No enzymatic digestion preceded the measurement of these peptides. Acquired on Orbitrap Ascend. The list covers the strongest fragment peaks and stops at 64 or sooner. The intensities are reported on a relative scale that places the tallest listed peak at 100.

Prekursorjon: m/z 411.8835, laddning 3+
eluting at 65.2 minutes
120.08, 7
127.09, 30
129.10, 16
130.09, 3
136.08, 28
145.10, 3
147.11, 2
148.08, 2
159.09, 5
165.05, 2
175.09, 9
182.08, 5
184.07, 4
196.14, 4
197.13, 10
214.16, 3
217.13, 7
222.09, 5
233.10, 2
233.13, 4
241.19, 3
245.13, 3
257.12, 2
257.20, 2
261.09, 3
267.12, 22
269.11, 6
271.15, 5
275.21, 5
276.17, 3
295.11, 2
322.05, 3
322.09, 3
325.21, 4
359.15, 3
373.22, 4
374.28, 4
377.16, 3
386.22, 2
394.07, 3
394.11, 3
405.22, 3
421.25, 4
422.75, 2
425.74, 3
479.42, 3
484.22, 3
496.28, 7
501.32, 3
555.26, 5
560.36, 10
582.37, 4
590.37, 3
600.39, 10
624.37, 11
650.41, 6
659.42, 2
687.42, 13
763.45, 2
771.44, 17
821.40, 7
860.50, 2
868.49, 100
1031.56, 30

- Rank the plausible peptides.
  AMYPFKKVSY - very high

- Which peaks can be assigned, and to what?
  182.08 y1, 269.11 y2, 496.28 y4, 624.37 y5, 771.44 y6, 386.22 y6^2, 868.49 y7, 1031.56 y8, 425.74 y7-H2O^2, 175.09 a2, 217.13 internal PF-CO, 245.13 internal PF, 257.20 internal KK, 267.12 internal MY-CO, 276.17 internal FK, 295.11 internal MY, 373.22 internal PFK, 501.32 internal PFKK, 600.39 internal PFKKV, 687.42 internal PFKKVS, 120.08 imm F, 136.08 imm Y

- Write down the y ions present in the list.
  y1, y2, y4, y5, y6, y7 and y8.

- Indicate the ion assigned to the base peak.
  m/z 868.49, ion y7, the last 7 residues (PFKKVSY), charge 1+.

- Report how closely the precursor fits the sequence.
  Since the calculated m/z is 411.8827, the error works out to +1.9 ppm.

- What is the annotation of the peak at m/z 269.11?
  For m/z 269.11, the assignment is y2: the last 2 residues (SY), charge 1+.